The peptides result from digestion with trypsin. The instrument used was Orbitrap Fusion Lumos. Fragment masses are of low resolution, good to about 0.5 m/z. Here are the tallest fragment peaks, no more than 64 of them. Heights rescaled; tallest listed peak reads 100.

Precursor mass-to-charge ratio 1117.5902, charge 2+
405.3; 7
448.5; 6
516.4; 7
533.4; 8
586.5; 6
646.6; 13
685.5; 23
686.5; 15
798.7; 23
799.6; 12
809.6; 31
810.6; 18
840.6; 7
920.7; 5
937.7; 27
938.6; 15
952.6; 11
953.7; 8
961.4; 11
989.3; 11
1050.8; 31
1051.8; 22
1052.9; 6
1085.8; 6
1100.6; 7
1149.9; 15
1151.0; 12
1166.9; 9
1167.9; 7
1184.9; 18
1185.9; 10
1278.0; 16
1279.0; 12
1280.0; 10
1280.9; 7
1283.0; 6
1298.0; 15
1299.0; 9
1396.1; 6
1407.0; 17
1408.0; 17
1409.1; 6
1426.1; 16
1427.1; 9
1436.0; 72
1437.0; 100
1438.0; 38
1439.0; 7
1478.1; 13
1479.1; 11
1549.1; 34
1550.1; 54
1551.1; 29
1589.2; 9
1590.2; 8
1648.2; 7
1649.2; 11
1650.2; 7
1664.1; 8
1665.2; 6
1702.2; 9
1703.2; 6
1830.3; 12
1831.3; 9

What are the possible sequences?
TIVSGLDAAEQVLQYLQGSGGK [0.99]

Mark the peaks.
y6-NH3	516.4
y7	646.6
y8	809.6
y9-NH3	920.7
y9	937.7
y9 M+1	938.6
y19²⁺	961.4
y10	1050.8
y10 M+1	1051.8
b11	1085.8
y11	1149.9
y11 M+1	1151.0
b12-H2O	1166.9
b12	1184.9
b12 M+1	1185.9
y12	1278.0
y12 M+1	1279.0
b13	1298.0
b13 M+1	1299.0
y13	1407.0
b14-H2O	1408.0
b14	1426.1
b14 M+1	1427.1
y14	1478.1
y14 M+1	1479.1
y15	1549.1
b15	1589.2
b15 M+1	1590.2
y16	1664.1
y16 M+1	1665.2
b16	1702.2
b16 M+1	1703.2
b17	1830.3
b17 M+1	1831.3

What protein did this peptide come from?
Protoporphyrinogen oxidase (SELMODRAFT_271323, D8S5L9), residues 486 to 507 (not unique: other genes encoding it, 1).